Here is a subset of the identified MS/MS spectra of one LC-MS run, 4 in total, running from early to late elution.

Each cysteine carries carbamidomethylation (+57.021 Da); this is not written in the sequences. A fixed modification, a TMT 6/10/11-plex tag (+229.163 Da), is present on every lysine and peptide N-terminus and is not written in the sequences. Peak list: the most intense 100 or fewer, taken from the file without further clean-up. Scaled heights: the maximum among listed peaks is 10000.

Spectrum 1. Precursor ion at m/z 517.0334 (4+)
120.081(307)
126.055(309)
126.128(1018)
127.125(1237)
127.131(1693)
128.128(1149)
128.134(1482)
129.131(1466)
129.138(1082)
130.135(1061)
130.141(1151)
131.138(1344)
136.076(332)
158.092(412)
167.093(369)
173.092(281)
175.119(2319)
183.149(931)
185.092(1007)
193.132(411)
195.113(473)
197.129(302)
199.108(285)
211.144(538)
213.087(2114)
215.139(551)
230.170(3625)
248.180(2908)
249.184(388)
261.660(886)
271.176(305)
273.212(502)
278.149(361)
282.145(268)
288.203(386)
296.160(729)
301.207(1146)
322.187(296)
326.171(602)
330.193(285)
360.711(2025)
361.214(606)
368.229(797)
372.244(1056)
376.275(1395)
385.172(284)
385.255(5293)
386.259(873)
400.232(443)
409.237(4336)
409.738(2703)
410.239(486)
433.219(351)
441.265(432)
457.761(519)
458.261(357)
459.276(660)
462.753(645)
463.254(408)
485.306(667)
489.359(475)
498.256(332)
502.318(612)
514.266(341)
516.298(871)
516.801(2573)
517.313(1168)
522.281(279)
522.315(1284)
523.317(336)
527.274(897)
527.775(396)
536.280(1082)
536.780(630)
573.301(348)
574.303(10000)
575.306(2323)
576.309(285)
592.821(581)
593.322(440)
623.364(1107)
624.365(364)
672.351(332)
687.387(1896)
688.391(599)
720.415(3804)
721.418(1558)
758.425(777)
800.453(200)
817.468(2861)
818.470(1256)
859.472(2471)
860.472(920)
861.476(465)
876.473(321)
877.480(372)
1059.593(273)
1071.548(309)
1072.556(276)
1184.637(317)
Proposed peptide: AASDIAM[+15.9949]TELPPTHPIR
Estimated probability: 0.90
Runners-up: none in contention
PTMs: oxidation on M7
Formula: C87[13C]4H150N23[15N]O28S
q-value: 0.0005
Neutral mass: 2064.104 Da
Peak assignments: [(574.303, "b4"), (385.255, "y3"), (409.237, "y7++"), (720.415, "y6"), (230.170, "cleaved tag"), (817.468, "y7"), (409.738, "y7++ isotope"), (575.306, "b4 isotope"), (175.119, "y1"), (360.711, "y6++"), (687.387, "b5"), (127.131, "reporter ion"), (721.418, "y6 isotope"), (128.134, "reporter ion"), (129.131, "reporter ion"), (131.138, "reporter ion"), (522.315, "y4"), (818.470, "y7 isotope"), (127.125, "reporter ion"), (130.141, "reporter ion"), (128.128, "reporter ion"), (301.207, "b1"), (623.364, "y5"), (129.138, "reporter ion"), (536.280, "y14+++"), (130.135, "reporter ion"), (372.244, "b2"), (126.128, "reporter ion"), (183.149, "internal-LP-CO"), (261.660, "y4++"), (386.259, "y3 isotope"), (368.229, "y3-NH3"), (758.425, "b6"), (296.160, "internal-PPT"), (459.276, "b3"), (361.214, "y6++ isotope"), (688.391, "b5 isotope"), (211.144, "internal-LP"), (273.212, "a1"), (410.239, "y7++ 2nd isotope"), (195.113, "internal-PP"), (400.232, "y7-H2O++"), (441.265, "b3-H2O"), (158.092, "y1-NH3"), (193.132, "y3++"), (288.203, "y2"), (624.365, "y5 isotope"), (278.149, "internal-PPT-H2O"), (433.219, "internal-PPTH"), (523.317, "y4 isotope"), (1184.637, "b10-CH4SO"), (1071.548, "b9-CH4SO"), (271.176, "y2-NH3"), (576.309, "b4 2nd isotope"), (199.108, "internal-PT"), (1072.556, "b9-CH4SO isotope"), (1059.593, "y9")]

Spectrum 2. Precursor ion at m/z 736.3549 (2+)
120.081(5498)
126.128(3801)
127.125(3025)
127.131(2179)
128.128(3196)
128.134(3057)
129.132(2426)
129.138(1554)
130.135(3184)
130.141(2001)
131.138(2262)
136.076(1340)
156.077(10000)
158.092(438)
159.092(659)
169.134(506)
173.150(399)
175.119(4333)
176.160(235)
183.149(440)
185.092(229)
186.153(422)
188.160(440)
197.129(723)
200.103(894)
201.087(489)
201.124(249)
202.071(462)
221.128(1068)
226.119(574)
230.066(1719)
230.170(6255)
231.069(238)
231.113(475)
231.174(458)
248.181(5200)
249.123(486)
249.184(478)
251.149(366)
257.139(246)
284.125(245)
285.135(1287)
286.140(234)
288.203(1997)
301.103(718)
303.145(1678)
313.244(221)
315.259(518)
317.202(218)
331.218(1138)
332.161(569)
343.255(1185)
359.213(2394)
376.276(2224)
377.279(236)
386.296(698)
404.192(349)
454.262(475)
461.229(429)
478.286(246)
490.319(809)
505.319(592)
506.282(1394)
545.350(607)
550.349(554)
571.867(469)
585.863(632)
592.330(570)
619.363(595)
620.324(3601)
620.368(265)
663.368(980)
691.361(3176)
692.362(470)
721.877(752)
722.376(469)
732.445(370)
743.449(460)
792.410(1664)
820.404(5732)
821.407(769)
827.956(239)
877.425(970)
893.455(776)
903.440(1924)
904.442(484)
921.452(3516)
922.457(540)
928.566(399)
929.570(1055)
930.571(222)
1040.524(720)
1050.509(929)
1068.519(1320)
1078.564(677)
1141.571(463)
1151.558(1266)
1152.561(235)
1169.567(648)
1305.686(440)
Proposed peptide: EFNAETFTFH
Estimated probability: 0.99
Runners-up: none in contention
PTMs: only the fixed ones
Formula: C66[13C]4H95N14[15N]O20
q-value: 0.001
Neutral mass: 1470.695 Da
Termini: one end was not made by the enzyme
Peak assignments: [(156.077, "y1"), (230.170, "cleaved tag"), (820.404, "b5"), (120.081, "F immonium"), (126.128, "reporter ion"), (620.324, "b3"), (921.452, "b6"), (128.128, "reporter ion"), (130.135, "reporter ion"), (691.361, "b4"), (128.134, "reporter ion"), (127.125, "reporter ion"), (129.132, "reporter ion"), (359.213, "b1"), (131.138, "reporter ion"), (127.131, "reporter ion"), (130.141, "reporter ion"), (903.440, "b6-H2O"), (303.145, "y2"), (792.410, "a5"), (129.138, "reporter ion"), (506.282, "b2"), (1068.519, "b7"), (285.135, "y2-H2O"), (1151.558, "b8-H2O"), (331.218, "a1"), (221.128, "internal-TF-CO"), (663.368, "a4"), (1050.509, "b7-H2O"), (893.455, "a6"), (821.407, "b5 isotope"), (1040.524, "a7"), (1169.567, "b8"), (592.330, "a3"), (922.457, "b6 isotope"), (201.087, "internal-AE"), (249.123, "internal-TF"), (904.442, "b6-H2O isotope"), (231.113, "internal-TF-H2O"), (692.362, "b4 isotope"), (1141.571, "a8"), (231.174, "cleaved tag isotope"), (404.192, "y3"), (478.286, "a2"), (1152.561, "b8-H2O isotope"), (286.140, "y2-H2O isotope")]

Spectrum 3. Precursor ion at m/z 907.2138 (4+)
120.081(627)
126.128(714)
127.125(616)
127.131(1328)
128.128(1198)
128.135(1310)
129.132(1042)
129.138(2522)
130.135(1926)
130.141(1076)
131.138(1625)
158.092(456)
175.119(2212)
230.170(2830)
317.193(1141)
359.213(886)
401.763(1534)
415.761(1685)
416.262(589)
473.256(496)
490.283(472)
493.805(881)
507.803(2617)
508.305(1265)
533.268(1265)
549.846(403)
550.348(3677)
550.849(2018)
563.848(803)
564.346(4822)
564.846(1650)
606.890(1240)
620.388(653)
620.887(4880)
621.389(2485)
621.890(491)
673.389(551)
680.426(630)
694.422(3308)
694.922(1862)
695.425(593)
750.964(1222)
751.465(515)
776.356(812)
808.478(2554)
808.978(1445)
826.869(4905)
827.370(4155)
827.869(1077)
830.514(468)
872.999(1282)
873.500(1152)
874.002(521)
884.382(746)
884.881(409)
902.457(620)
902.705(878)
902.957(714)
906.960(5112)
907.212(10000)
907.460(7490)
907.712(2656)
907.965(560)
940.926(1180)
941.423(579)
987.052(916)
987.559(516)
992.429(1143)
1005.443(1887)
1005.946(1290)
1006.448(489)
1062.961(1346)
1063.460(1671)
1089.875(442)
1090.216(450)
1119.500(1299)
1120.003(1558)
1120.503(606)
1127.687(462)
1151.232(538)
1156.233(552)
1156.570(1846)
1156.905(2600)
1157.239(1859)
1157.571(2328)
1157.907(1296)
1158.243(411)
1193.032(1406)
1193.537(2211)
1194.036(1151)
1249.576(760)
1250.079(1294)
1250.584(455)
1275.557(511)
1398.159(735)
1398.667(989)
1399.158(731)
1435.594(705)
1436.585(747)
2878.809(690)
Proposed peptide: ENKPSIIFIDEIDSLCGSRSENESEAAR as its M+1 isotope
Estimated probability: 0.99
Runners-up: none in contention
PTMs: only the fixed ones
Formula: C147[13C]8H252N40[15N]2O55S
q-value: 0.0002
Neutral mass: 3624.826 Da (M+1 peak)
Peak assignments: [(907.212, "parent++++ isotope"), (907.460, "parent++++ 2nd isotope"), (906.960, "parent++++"), (826.869, "y15++"), (620.887, "b7++"), (564.346, "b6++"), (827.370, "y15++ isotope"), (694.422, "b8++"), (230.170, "cleaved tag"), (907.712, "parent++++ 3rd isotope"), (507.803, "b5++"), (808.478, "b10++"), (129.138, "reporter ion"), (621.389, "b7++ isotope"), (175.119, "y1"), (1193.537, "y21++ isotope"), (130.135, "reporter ion"), (1005.443, "y18++"), (694.922, "b8++ isotope"), (415.761, "b3++"), (1063.460, "y19++ isotope"), (564.846, "b6++ isotope"), (131.138, "reporter ion"), (1120.003, "y20++ isotope"), (808.978, "b10++ isotope"), (1193.032, "y21++"), (1062.961, "y19++"), (127.131, "reporter ion"), (128.135, "reporter ion"), (1119.500, "y20++"), (1250.079, "y22++ isotope"), (1005.946, "y18++ isotope"), (872.999, "b11++"), (508.305, "b5++ isotope"), (533.268, "y5"), (750.964, "b9++"), (128.128, "reporter ion"), (940.926, "y17++"), (873.500, "b11++ isotope"), (1194.036, "y21++ 2nd isotope"), (992.429, "y9"), (317.193, "y3"), (827.869, "y15++ 2nd isotope"), (130.141, "reporter ion"), (129.132, "reporter ion"), (1398.667, "y25++ isotope"), (987.052, "b13++"), (359.213, "b1"), (902.705, "parent-NH3++++"), (776.356, "y7"), (1249.576, "y22++"), (1436.585, "y13-NH3 isotope"), (884.382, "y16++"), (1398.159, "y25++"), (1399.158, "y25++ 2nd isotope"), (902.957, "parent-NH3++++ isotope"), (126.128, "reporter ion"), (1435.594, "y13-NH3"), (120.081, "F immonium"), (902.457, "parent-H2O++++"), (127.125, "reporter ion"), (1120.503, "y20++ 2nd isotope"), (695.425, "b8++ 2nd isotope"), (416.262, "b3++ isotope"), (941.423, "y17++ isotope"), (874.002, "b11++ 2nd isotope"), (987.559, "b13++ isotope"), (751.465, "b9++ isotope"), (1275.557, "y12-NH3"), (473.256, "b2"), (621.890, "b7++ 2nd isotope"), (1006.448, "y18++ 2nd isotope"), (830.514, "b3"), (1127.687, "b6"), (158.092, "y1-NH3"), (1250.584, "y22++ 2nd isotope"), (884.881, "y16++ isotope")]

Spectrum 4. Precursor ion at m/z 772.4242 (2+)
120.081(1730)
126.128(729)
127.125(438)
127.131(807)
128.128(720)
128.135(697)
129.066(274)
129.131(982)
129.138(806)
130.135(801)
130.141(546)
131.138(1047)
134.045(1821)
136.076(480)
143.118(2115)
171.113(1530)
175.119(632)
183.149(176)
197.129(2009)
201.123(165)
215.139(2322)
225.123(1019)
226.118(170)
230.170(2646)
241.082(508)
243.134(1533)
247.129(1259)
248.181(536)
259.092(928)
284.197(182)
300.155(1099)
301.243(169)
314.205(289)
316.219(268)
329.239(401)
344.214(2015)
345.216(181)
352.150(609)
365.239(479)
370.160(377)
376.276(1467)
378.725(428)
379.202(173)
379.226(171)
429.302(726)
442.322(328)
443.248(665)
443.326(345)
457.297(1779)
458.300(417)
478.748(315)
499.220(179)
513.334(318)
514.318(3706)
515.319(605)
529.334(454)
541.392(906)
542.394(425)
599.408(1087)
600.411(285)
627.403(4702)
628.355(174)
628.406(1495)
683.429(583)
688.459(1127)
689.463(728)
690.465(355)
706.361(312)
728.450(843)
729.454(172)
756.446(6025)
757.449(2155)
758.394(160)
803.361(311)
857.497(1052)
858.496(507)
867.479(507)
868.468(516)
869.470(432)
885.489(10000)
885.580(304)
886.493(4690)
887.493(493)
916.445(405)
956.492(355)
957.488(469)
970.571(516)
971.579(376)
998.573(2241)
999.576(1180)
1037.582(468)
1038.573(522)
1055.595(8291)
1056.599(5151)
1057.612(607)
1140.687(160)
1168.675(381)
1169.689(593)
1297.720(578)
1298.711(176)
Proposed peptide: NLGLEELGIELD
Estimated probability: 0.99
Runners-up: none in contention
PTMs: only the fixed ones
Formula: C65[13C]4H115N14[15N]O24
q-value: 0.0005
Neutral mass: 1542.834 Da
Termini: one end was not made by the enzyme
Peak assignments: [(885.489, "b6"), (1055.595, "b8"), (756.446, "b5"), (1056.599, "b8 isotope"), (627.403, "b4"), (886.493, "b6 isotope"), (514.318, "b3"), (230.170, "cleaved tag"), (215.139, "internal-LE-CO"), (998.573, "b7"), (757.449, "b5 isotope"), (143.118, "internal-LG-CO"), (344.214, "b1"), (134.045, "y1"), (457.297, "b2"), (243.134, "internal-LE"), (171.113, "internal-LG"), (628.406, "b4 isotope"), (247.129, "y2"), (999.576, "b7 isotope"), (300.155, "internal-GLE"), (599.408, "a4"), (857.497, "a6"), (131.138, "reporter ion"), (225.123, "internal-LE-H2O"), (129.131, "reporter ion"), (259.092, "internal-EE"), (728.450, "a5"), (127.131, "reporter ion"), (129.138, "reporter ion"), (130.135, "reporter ion"), (126.128, "reporter ion"), (429.302, "a2"), (128.128, "reporter ion"), (128.135, "reporter ion"), (515.319, "b3 isotope"), (1297.720, "b10"), (130.141, "reporter ion"), (1038.573, "b8-NH3"), (970.571, "a7"), (868.468, "b6-NH3"), (241.082, "internal-EE-H2O"), (858.496, "a6 isotope"), (867.479, "b6-H2O"), (887.493, "b6 2nd isotope"), (1037.582, "b8-H2O"), (127.125, "reporter ion"), (869.470, "b6-NH3 isotope"), (458.300, "b2 isotope"), (1168.675, "b9"), (971.579, "a7 isotope"), (600.411, "a4 isotope"), (316.219, "a1"), (284.197, "internal-LGL"), (345.216, "b1 isotope"), (729.454, "a5 isotope"), (1140.687, "a9")]

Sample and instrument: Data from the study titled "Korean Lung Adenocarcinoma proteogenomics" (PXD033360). This one is from Homo sapiens. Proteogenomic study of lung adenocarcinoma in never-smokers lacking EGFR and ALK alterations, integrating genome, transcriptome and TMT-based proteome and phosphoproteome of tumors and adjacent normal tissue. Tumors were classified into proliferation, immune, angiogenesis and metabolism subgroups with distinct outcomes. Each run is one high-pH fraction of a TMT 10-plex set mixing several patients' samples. The sample: material: lung tissue; clinical group: never-smoker lung adenocarcinoma without EGFR or ALK alteration; extract: tryptic peptides, high-pH reversed-phase fraction, global proteome; fraction: 11. Cleaved with trypsin. Data were collected with HCD fragmentation on Q Exactive.